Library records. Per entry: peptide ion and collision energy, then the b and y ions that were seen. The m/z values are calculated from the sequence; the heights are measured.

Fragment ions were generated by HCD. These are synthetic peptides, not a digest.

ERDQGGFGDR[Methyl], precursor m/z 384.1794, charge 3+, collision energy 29
x=189.135 y=31 "y1"
x=254.629 y=8 "y4 2+"
x=286.151 y=3 "b2"
x=293.633 y=1 "b5 2+"
x=304.162 y=9 "y2"
x=361.183 y=100 "y3"
x=401.178 y=10 "b3"
x=508.251 y=29 "y4"
x=529.237 y=4 "b4"
x=565.273 y=16 "y5"
x=586.258 y=6 "b5"
x=622.294 y=10 "y6"
x=643.279 y=29 "b6"

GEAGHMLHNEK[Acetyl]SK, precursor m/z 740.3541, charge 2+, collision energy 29
x=147.113 y=6 "y1"
x=234.145 y=24 "y2"
x=404.250 y=17 "y3"
x=452.189 y=24 "b5"
x=533.293 y=4 "y4"
x=583.229 y=18 "b6"
x=583.293 y=21 "y9 2+"
x=611.803 y=28 "y10 2+"
x=623.785 y=30 "b11 2+"
x=647.336 y=100 "y5"
x=667.301 y=23 "b12 2+"
x=696.313 y=21 "b7"
x=711.843 y=3 "y12 2+"
x=784.395 y=42 "y6"
x=833.372 y=10 "b8"
x=897.479 y=37 "y7"
x=947.415 y=5 "b9"
x=1028.519 y=43 "y8"
x=1076.458 y=12 "b10"
x=1246.563 y=20 "b11"

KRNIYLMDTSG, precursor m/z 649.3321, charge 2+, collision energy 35
x=163.071 y=100 "y2"
x=264.119 y=28 "y3"
x=285.203 y=8 "b2"
x=338.200 y=13 "b5 2+"
x=379.146 y=6 "y4"
x=394.742 y=26 "b6 2+"
x=399.246 y=13 "b3"
x=460.263 y=16 "b7 2+"
x=510.186 y=5 "y5"
x=512.330 y=29 "b4"
x=517.776 y=77 "b8 2+"
x=568.300 y=12 "b9 2+"
x=611.816 y=4 "b10 2+"
x=623.271 y=2 "y6"
x=675.394 y=64 "b5"
x=788.478 y=78 "b6"
x=919.518 y=48 "b7"
x=1034.545 y=74 "b8"
x=1135.593 y=9 "b9"
x=1169.562 y=4 "y10"

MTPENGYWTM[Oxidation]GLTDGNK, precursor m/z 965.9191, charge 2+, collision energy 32
x=147.113 y=28 "y1"
x=233.095 y=36 "b2"
x=261.156 y=14 "y2"
x=318.177 y=91 "y3"
x=433.204 y=55 "y4"
x=534.252 y=100 "y5"
x=569.763 y=5 "y10 2+"
x=647.336 y=16 "y6"
x=704.357 y=86 "y7"
x=849.875 y=85 "y15 2+"
x=851.393 y=48 "y8"
x=900.399 y=6 "y16 2+"
x=952.440 y=82 "y9"
x=979.398 y=5 "b8"
x=1138.520 y=92 "y10"
x=1301.583 y=25 "y11"
x=1358.604 y=31 "y12"
x=1472.647 y=29 "y13"
x=1601.690 y=5 "y14"
x=1613.661 y=5 "b14"
x=1698.743 y=8 "y15"

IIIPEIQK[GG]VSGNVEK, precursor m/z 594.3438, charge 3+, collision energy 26
x=147.113 y=2 "y1"
x=227.175 y=38 "b2"
x=276.155 y=2 "y2"
x=340.259 y=6 "b3"
x=487.767 y=1 "y8 2+"
x=546.288 y=2 "y5"
x=608.338 y=2 "y10 2+"
x=633.320 y=9 "y6"
x=672.859 y=2 "y11 2+"
x=721.386 y=100 "y12 2+"
x=732.389 y=5 "y7"
x=777.928 y=67 "y13 2+"
x=834.470 y=4 "y14 2+"
x=974.527 y=2 "y8"
x=1102.585 y=2 "y9"
x=1215.669 y=1 "y10"

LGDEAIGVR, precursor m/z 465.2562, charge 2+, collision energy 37
x=171.113 y=18 "b2"
x=175.119 y=28 "y1"
x=274.187 y=4 "y2"
x=286.140 y=17 "b3"
x=331.209 y=35 "y3"
x=415.182 y=1 "b4"
x=444.293 y=32 "y4"
x=486.219 y=4 "b5"
x=515.330 y=55 "y5"
x=644.373 y=54 "y6"
x=759.400 y=37 "y7"
x=816.421 y=100 "y8"

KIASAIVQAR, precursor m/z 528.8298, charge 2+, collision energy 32
x=175.119 y=4 "y1"
x=242.186 y=8 "b2"
x=246.156 y=2 "y2"
x=313.223 y=4 "b3"
x=374.215 y=3 "y3"
x=471.293 y=2 "b5"
x=473.283 y=9 "y4"
x=584.377 y=2 "b6"
x=586.367 y=11 "y5"
x=657.404 y=11 "y6"
x=744.436 y=26 "y7"
x=815.473 y=100 "y8"
x=928.557 y=28 "y9"

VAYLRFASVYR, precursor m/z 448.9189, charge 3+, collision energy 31
x=171.113 y=11 "b2"
x=175.119 y=18 "y1"
x=338.182 y=3 "y2"
x=437.251 y=4 "y3"
x=449.748 y=5 "y7 2+"
x=506.290 y=15 "y8 2+"
x=524.283 y=5 "y4"
x=587.822 y=98 "y9 2+"
x=595.320 y=2 "y5"
x=623.341 y=100 "y10 2+"
x=742.388 y=5 "y6"
x=898.489 y=1 "y7"
x=908.499 y=2 "b8"

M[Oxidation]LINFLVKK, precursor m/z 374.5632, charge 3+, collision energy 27
x=147.113 y=25 "y1"
x=187.642 y=8 "y3 2+"
x=244.184 y=6 "y4 2+"
x=261.127 y=11 "b2"
x=275.208 y=36 "y2"
x=317.718 y=7 "y5 2+"
x=374.211 y=24 "b3"
x=374.276 y=100 "y3"
x=374.739 y=18 "y6 2+"
x=431.281 y=30 "y7 2+"
x=487.360 y=33 "y4"
x=487.823 y=5 "y8 2+"
x=488.254 y=9 "b4"
x=634.429 y=17 "y5"
x=635.322 y=10 "b5"
x=748.472 y=23 "y6"
x=861.556 y=1 "y7"

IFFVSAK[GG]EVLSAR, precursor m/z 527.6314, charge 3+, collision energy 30
x=175.119 y=15 "y1"
x=223.640 y=2 "y4 2+"
x=246.156 y=13 "y2"
x=261.160 y=93 "b2"
x=333.188 y=78 "y3"
x=408.228 y=26 "b3"
x=446.272 y=100 "y4"
x=458.764 y=44 "y7 2+"
x=494.283 y=24 "y8 2+"
x=507.297 y=4 "b4"
x=537.799 y=96 "y9 2+"
x=545.341 y=63 "y5"
x=587.333 y=50 "y10 2+"
x=660.867 y=65 "y11 2+"
x=665.366 y=3 "b6"
x=674.383 y=97 "y6"
x=734.401 y=27 "y12 2+"
x=916.521 y=32 "y7"
x=987.558 y=25 "y8"
x=1036.546 y=3 "b8"
x=1074.590 y=88 "y9"
x=1135.615 y=3 "b9"
x=1173.659 y=11 "y10"

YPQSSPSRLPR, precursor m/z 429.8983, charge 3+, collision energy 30
x=175.119 y=7 "y1"
x=261.123 y=3 "b2"
x=272.172 y=4 "y2"
x=363.224 y=7 "y6 2+"
x=385.256 y=3 "y3"
x=406.741 y=7 "y7 2+"
x=450.257 y=64 "y8 2+"
x=514.286 y=100 "y9 2+"
x=562.812 y=81 "y10 2+"

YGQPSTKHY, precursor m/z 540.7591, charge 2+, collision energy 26
x=182.081 y=5 "y1"
x=221.092 y=8 "b2"
x=319.140 y=8 "y2"
x=349.151 y=33 "b3"
x=366.687 y=6 "y6 2+"
x=430.717 y=3 "y7 2+"
x=450.222 y=10 "b8 2+"
x=459.227 y=22 "y8 2+"
x=634.283 y=2 "b6"
x=635.315 y=4 "y5"
x=732.367 y=100 "y6"
x=762.378 y=2 "b7"
x=899.437 y=2 "b8"
x=917.448 y=6 "y8"